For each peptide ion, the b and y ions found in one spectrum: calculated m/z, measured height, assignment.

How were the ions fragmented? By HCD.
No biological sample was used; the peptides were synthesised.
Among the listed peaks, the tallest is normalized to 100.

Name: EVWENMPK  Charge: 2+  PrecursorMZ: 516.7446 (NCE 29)
147.113	6	y1
229.118	14	b2
244.166	49	y2
375.206	12	y3
402.689	33	y6(2+)
415.198	1	b3
452.223	3	y7(2+)
489.249	30	y4
618.292	56	y5
658.283	1	b5
804.371	100	y6
903.439	2	y7

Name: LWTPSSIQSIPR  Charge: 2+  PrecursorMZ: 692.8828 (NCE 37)
175.119	5	y1
272.172	58	y2
300.171	38	b2
357.219	3	y6(2+)
385.256	5	y3
401.218	5	b3
472.288	16	y4
492.777	10	y9(2+)
498.271	1	b4
543.301	2	y10(2+)
600.346	23	y5
672.335	1	b6
713.430	12	y6
800.462	20	y7
887.495	28	y8
984.547	100	y9
1085.595	34	y10
1271.674	1	y11

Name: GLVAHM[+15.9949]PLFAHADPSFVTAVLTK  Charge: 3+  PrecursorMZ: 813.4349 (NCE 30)
147.113	31	y1
171.113	13	b2
248.160	50	y2
270.181	38	b3
361.245	25	y3
418.228	10	b8(2+)
460.313	7	y4
478.277	37	b5
595.811	28	b11(2+)
625.313	37	b6
631.329	30	b12(2+)
632.398	9	y6
688.843	71	b13(2+)
693.375	28	y13(2+)
728.893	23	y14(2+)
780.885	9	b15(2+)
835.449	12	b8
854.419	33	b16(2+)
903.953	13	b17(2+)
907.496	57	y17(2+)
954.477	27	b18(2+)
981.014	35	y18(2+)
982.518	12	b9
989.996	39	b19(2+)
1039.530	13	b20(2+)
1049.543	27	y19(2+)
1053.555	40	b10
1062.619	100	y10
1085.062	10	y20(2+)
1177.646	47	y11
1248.683	35	y12

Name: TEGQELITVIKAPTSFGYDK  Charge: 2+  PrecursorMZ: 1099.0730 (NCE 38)
147.113	14	y1
231.098	56	b2
262.140	27	y2
288.119	14	b3
416.178	22	b4
425.203	11	y3
482.225	36	y4
545.220	27	b5
629.293	25	y5
658.304	20	b6
716.325	28	y6
771.388	5	b7
817.373	13	y7
914.425	100	y8
985.463	49	y9
1113.557	22	y10
1226.642	18	y11
1325.710	8	y12
1426.758	14	y13
1539.842	3	y14